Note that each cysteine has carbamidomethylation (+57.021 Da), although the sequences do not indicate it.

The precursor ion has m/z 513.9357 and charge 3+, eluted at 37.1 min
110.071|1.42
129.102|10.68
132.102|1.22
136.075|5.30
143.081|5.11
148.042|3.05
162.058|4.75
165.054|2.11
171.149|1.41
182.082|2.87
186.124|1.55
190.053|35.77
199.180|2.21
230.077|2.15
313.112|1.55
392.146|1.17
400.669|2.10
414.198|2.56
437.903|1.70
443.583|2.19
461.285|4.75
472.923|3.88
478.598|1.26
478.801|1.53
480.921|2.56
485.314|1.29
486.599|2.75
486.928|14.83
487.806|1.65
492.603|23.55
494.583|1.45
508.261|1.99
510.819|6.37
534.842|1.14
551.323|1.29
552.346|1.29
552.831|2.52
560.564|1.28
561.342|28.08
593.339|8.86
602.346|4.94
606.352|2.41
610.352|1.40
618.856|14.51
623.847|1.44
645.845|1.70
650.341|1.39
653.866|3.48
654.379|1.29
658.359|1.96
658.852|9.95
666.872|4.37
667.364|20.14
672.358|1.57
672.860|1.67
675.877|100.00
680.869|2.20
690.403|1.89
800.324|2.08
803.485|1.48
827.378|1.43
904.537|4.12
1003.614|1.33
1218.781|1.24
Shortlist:
* [+42.0106]-M[+15.9949]NDTVTIRTRKF, very high
Theoretical neutral mass: 1538.7875 Da
Precursor error: -1.5 ppm
Matched intensity: 66%
From protein: Small ribosomal subunit protein eS24 (RPS24, P62847)
Stretches of unproven order: T6-F12
Ions assigned: {"461.285": "y7^2", "510.819": "y8^2", "561.342": "y9^2", "618.856": "y10^2", "675.877": "y11^2", "190.053": "b1", "690.403": "y5-NH3", "803.485": "y6-NH3", "904.537": "y7-NH3", "552.831": "y9-NH3^2", "666.872": "y11-H2O^2", "667.364": "y11-NH3^2", "162.058": "a1", "492.603": "parent-CH4SO^3", "508.261": "parent-NH3^3", "230.077": "internal ND"}

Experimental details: The specimen is from Homo sapiens. Frag. method: HCD.